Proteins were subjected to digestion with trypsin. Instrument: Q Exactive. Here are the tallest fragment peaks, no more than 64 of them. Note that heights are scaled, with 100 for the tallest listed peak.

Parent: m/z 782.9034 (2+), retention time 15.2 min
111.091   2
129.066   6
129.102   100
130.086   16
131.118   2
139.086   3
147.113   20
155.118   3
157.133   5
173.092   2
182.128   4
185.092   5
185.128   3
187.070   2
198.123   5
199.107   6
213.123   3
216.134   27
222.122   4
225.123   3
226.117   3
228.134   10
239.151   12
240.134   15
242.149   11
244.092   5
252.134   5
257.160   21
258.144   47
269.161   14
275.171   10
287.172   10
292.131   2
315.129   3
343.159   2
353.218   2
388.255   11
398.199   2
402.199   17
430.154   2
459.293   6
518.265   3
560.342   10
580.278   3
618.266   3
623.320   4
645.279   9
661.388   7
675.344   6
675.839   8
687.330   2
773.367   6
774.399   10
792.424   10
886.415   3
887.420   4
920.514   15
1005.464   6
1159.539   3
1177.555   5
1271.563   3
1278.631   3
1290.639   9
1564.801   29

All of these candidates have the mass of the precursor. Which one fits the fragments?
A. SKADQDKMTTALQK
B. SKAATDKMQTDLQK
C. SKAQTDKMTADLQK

SKADQDKMTTALQK, choice A. b and y ions matched to peaks: 18 for A, 9 for B and 9 for C.

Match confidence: very high
Marked peaks: {"y1": 147.113, "y2": 275.171, "y3": 388.255, "y4": 459.293, "y5": 560.342, "y6": 661.388, "y7": 792.424, "y8": 920.514, "y11": 1278.631, "y12 2+": 675.344, "b2": 216.134, "b3": 287.172, "b4": 402.199, "b6": 645.279, "b7": 773.367, "b9": 1005.464, "b11": 1177.555, "b12": 1290.639, "y1-H2O": 129.102, "y1-NH3": 130.086, "y2-H2O": 257.160, "y2-NH3": 258.144, "b2-H2O": 198.123, "b2-NH3": 199.107, "b3-H2O": 269.161, "b8-H2O": 886.415, "b11-H2O": 1159.539, "b11-H2O 2+": 580.278, "prec-NH3 2+": 774.399, "prec": 1564.801, "int. AL-CO": 157.133, "int. TA": 173.092, "int. AL": 185.128, "int. AD": 187.070, "int. LQ": 242.149, "int. DQ": 244.092, "int. ADQ": 315.129, "int. ADQD": 430.154}